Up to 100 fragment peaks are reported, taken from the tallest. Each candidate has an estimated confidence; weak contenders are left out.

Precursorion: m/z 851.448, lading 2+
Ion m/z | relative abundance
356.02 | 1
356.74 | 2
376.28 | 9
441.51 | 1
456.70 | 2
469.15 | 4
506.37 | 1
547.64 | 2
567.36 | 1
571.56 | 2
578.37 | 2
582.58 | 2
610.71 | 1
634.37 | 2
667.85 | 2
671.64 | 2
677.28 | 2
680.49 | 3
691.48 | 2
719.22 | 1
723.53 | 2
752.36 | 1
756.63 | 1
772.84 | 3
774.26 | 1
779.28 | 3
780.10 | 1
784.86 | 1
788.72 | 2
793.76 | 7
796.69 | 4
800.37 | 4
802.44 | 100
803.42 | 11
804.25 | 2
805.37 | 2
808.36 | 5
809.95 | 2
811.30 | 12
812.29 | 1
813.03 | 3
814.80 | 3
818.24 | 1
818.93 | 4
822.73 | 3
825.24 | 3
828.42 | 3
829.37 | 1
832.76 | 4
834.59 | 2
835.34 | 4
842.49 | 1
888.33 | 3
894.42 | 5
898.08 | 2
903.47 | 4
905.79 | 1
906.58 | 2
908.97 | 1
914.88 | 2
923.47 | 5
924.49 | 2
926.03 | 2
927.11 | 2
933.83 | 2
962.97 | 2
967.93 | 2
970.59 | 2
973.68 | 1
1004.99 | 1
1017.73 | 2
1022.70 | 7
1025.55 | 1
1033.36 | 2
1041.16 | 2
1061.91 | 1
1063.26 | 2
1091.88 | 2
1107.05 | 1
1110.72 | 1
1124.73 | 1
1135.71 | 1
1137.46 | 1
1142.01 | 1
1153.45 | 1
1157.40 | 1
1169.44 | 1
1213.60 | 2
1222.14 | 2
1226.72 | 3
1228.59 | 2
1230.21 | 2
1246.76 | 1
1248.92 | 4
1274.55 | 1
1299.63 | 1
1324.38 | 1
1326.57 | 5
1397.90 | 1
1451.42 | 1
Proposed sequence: (tmt)-GS(ph)LIVDMVSDK(tmt)
Match confidence: firm
Calculated monoisotopic mass: 1700.8826 Da; Matched intensity: 46%; Backbone bonds with an ion: 4 of 10; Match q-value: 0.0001; Source protein: Glutamate receptor ionotropic, NMDA 2A (Grin2a, P35436); Location: 928-938; Neutral mass: 1700.881 Da; Residues the ladder does not order: G1-I4, M7-D10
Peaks accounted for: 376.28 (y(1)+), 469.15 (b(3)-H3PO4+), 582.58 (b(4)-H3PO4+), 680.49 (b(4)+), 779.28 (b(5)+), 780.10 (b(5)+ M+1), 796.69 (b(6)-H3PO4+), 802.44 (precursor-H3PO4++), 808.36 (y(5)+), 894.42 (b(6)+), 923.47 (y(6)+), 924.49 (y(6)+ M+1), 1022.70 (y(7)+), 1228.59 (b(10)-H3PO4+), 1326.57 (b(10)+)

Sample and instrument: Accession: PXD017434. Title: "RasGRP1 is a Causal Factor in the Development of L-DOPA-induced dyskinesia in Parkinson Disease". The sample was obtained from Mus musculus. Digest: trypsin. Measured on Orbitrap Fusion (CID). Fragment tolerance: 0.5 m/z.